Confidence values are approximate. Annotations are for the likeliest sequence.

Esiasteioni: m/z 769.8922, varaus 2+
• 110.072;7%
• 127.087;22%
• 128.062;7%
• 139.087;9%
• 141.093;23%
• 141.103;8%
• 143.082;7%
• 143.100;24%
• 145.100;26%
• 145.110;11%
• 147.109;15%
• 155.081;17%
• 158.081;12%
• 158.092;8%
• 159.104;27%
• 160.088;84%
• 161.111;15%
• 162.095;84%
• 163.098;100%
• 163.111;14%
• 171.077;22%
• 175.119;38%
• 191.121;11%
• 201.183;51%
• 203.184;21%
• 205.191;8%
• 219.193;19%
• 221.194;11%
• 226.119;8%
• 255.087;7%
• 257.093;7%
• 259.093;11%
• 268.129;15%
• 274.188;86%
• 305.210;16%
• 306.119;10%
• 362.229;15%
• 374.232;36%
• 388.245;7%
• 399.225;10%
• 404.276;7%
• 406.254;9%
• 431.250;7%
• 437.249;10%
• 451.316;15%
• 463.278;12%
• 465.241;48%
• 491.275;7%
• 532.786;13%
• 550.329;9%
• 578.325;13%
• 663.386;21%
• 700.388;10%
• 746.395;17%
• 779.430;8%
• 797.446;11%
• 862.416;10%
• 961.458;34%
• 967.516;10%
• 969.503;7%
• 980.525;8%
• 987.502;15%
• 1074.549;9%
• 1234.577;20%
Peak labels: 175.119 (y1 +R) | 274.188 (y2 +V) | 961.458 (y9) | 1074.549 (y10 +I) | 465.241 (b1 +[iTRAQ8plex]-C[Carbamidomethyl]) | 578.325 (b2 +I) | 158.092 (y1-NH3) | 437.249 (a1) | 550.329 (a2)
Best candidate: [iTRAQ8plex]-C[Carbamidomethyl]IPTTSGEDVR
Posterior probability: 0.55

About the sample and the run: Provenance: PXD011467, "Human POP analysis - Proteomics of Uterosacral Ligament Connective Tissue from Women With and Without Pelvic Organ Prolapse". Taxonomy: Homo sapiens. Sample conditions: material: uterosacral ligament connective tissue. The proteins underwent trypsin digestion. MS used: Q Exactive.